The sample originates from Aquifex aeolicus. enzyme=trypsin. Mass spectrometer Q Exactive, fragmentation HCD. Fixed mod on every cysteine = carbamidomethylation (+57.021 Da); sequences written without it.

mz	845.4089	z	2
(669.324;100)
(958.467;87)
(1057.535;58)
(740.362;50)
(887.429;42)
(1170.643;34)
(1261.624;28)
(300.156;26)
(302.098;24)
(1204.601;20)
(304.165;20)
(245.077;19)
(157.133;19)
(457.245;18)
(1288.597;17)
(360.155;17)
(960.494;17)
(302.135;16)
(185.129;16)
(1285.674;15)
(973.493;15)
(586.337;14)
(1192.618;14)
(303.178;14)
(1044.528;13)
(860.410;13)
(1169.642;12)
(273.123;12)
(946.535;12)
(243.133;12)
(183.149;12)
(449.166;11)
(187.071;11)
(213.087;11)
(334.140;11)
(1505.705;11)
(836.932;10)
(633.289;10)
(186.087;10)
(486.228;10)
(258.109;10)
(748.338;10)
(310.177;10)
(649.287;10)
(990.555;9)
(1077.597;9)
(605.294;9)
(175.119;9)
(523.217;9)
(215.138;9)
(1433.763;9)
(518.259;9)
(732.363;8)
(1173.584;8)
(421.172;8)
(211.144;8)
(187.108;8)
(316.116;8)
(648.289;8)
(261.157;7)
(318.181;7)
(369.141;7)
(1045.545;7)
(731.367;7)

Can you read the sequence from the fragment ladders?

Precursor: m/z 845.4089; charge: 2+; neutral mass: 1688.803 Da.

y ions: C-terminus first, starting mass water plus a proton (19.018):
y2 310.177: +291.159 = a gap (could be K + Y, in either order)
y3 457.245: +147.068 = F
y5 669.324: +212.079 = a gap (could be D + P, in either order)
y6 740.362: +71.038 = A
y7 887.429: +147.067 = F
y8 958.467: +71.038 = A
y9 1057.535: +99.068 = V
y10 1204.601: +147.066 = F
y11 1261.624: +57.023 = G
y13 1505.705: +244.081 = a gap (could be D + E, or M(+15.99) + P, in either order)
Spacing between the final y ion and MH+: 184.11 = a gap (could be A + L/I, in either order)

Reading from the N-terminal end, the b series starts at a proton (1.007):
b2 185.129: +184.122 = a gap (could be A + L/I, in either order)
b3 300.156: +115.027 = D
b? 633.289: +333.133 = a gap (could be F + W, or M(+15.99) + W, in either order)
b? 732.363: +99.074 = V

Between the cleavages of b 300.156 and y 1261.624, by the precursor mass: 129.04 = E

Partial sequence: {184.122}DEGFVAFA{212.079}F{291.159}.

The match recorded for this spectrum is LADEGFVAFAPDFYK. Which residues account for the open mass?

- LA: calculated 184.121, observed 184.122
- PD: calculated 212.080, observed 212.079
- YK: calculated 291.158, observed 291.159
Calculated mass 1688.809 Da; observed 1688.803 Da.

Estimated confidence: 99%
Peak annotations: 669.324: y5 | 958.467: y8 | 1057.535: y9 | 740.362: y6 | 887.429: y7 | 1261.624: y11 | 300.156: b3 | 302.098: internal DEG | 1204.601: y10 | 245.077: internal DE | 157.133: a2 | 457.245: y3 | 360.155: internal PDF | 185.129: b2 | 449.166: internal DEGF | 187.071: internal AD | 213.087: internal PD | 334.140: internal EGF | 1505.705: y13 | 633.289: b6 | 310.177: y2 | 605.294: a6 | 523.217: internal PDFY | 732.363: b7 | 316.116: internal ADE | 318.181: internal FVA
Probably co-isolated: VGFVDPILVVEGEEGK [z=2] - 304.165: b3 | 518.259: b5 | 648.289: y6 | 1169.642: y11